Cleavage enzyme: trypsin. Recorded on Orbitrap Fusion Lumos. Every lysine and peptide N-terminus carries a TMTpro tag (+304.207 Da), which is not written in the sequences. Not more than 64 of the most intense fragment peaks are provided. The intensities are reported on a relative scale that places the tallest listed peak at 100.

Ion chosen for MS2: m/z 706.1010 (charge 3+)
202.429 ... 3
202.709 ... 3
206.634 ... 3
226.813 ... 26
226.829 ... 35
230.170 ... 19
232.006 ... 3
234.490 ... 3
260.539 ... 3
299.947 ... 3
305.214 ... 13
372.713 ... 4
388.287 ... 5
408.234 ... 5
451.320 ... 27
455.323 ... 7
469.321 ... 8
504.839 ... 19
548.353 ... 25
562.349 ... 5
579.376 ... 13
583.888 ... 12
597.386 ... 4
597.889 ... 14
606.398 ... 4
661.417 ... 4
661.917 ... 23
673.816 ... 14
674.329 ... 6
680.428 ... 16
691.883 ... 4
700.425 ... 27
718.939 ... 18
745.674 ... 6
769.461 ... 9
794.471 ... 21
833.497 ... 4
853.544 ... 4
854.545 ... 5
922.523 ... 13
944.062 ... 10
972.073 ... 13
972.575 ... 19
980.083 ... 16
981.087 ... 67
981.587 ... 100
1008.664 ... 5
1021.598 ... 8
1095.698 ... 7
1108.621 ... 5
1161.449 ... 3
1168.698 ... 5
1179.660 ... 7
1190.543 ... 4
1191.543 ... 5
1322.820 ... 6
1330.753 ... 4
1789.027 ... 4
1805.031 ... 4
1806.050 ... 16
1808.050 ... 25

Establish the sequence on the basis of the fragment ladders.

With a charge of 3+, the precursor at m/z 706.1010 amounts to 2115.281 Da as a neutral molecule.

y-ion series, C-terminus onward, starting at 19.018 (water plus a proton):
y1 451.320: +432.302 = K(+304.21)
y2 579.376: +128.056 = Q
y3 680.428: +101.052 = T
y4 794.471: +114.043 = N
y5 922.523: +128.052 = Q
y6 1021.598: +99.075 = V
y7 1108.621: +87.023 = S
y8 1179.660: +71.039 = A
Delta (MH+ - last y): 936.63 = a gap that this step does not resolve

Beginning at a proton (1.007), read the b ions from the N-terminus:
b(n) 1008.664: +1007.657 = a gap that this step does not resolve
b(n) 1095.698: +87.034 = S
b(n) 1322.820: +227.122 = a gap that may be A + R, or L/I + N, or Q + V (this step gives no order)

Together the steps give (936.63 Da)ASVQNTQK, with each open stretch written as its mass.

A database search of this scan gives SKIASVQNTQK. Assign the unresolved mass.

- (+304.21)-SK(+304.21)I: calculated 936.625, observed 936.63
The peptide's calculated mass is 2115.283 Da.

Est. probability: 99%
Ion assignments: 305.214 whole tag | 451.320 y1 | 469.321 b3++ | 504.839 b4++ | 548.353 b5++ | 562.349 y2-NH3 | 579.376 y2 | 597.889 b6++ | 661.917 b7++ | 680.428 y3 | 700.425 parent-NH3+++ | 718.939 b8++ | 769.461 b9++ | 794.471 y4 | 833.497 b10++ | 922.523 y5 | 1008.664 b4 | 1021.598 y6 | 1095.698 b5 | 1108.621 y7 | 1179.660 y8 | 1322.820 b7